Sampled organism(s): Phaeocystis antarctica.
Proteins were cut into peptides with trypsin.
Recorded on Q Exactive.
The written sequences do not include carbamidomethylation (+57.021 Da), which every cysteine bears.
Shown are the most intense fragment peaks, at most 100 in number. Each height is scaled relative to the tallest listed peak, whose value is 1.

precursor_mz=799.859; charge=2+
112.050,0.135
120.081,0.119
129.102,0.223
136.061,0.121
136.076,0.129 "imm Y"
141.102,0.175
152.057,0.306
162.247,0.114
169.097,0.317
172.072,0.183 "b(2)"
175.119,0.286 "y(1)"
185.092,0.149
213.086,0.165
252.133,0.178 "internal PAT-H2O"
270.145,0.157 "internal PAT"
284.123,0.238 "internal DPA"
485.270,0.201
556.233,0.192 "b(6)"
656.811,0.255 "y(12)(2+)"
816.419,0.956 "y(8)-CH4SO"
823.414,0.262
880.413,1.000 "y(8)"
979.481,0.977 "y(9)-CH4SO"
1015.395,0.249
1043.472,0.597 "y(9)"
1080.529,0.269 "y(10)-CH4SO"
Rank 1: GNDPATYGGLETTM[Oxidation]R (prob. 0.90)
Molecular formula: C65H103N19O26S | Calculated monoisotopic mass: 1597.7042 Da | Explained intensity: 68% | Backbone bonds with an ion: 5 of 14 | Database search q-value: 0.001 | Source protein: Translation initiation factor IF-2, chloroplastic (PANT1444_LOCUS15915, A0A7S0F1A9) | Organism: Phaeocystis antarctica | Precursor neutral mass: 1597.703 Da